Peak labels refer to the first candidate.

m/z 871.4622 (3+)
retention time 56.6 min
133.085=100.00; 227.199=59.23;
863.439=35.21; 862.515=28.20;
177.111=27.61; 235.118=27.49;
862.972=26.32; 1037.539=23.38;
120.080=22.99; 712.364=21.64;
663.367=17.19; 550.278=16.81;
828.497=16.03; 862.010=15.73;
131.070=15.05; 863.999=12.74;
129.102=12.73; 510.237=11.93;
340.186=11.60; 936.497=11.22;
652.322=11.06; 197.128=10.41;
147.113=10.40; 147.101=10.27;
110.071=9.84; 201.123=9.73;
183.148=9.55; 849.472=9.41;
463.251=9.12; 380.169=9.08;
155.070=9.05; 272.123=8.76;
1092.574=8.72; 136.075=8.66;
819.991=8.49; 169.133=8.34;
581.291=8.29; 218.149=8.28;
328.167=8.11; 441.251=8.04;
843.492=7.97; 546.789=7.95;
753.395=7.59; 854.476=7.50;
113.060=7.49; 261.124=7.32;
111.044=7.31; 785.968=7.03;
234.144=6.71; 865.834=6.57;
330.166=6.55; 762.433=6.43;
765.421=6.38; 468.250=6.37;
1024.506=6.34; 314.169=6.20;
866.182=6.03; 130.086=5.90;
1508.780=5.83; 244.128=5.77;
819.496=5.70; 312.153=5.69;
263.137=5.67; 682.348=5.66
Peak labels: {"129.10": "y1-H2O", "130.09": "y1-NH3", "147.11": "y1", "234.14": "y2", "244.13": "a3", "272.12": "b3", "463.25": "y4", "468.25": "b5", "550.28": "y5", "663.37": "y6", "712.36": "b7", "762.43": "y7", "849.47": "y8", "936.50": "y9", "1024.51": "b10", "1037.54": "y10"}
Sequence: N(deam)GVPVMLPTNPIELVTSSVLSTQSK
P(correct): 95%
Mods: deamidation on N1 | Molecular formula: C114H194N28O39S | Mass error: -5.0 ppm | Explained intensity: 21% | Bonds covered: 13 of 24 | Measured neutral mass: 2611.365 Da | Residues whose order the peaks leave open: N1-V3, P4-V5, M6-L7, P8-N10, P11-V15, T22-Q23

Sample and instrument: Species sampled: Arabidopsis thaliana. Sample details: material: anthers; time: flower stage 12-15; genotype: QQS overexpression (35S:QQS-Flag); extract: anti-FLAG immunoprecipitation. enzyme=trypsin. The measurements used LTQ as the mass spectrometer and HCD for fragmentation.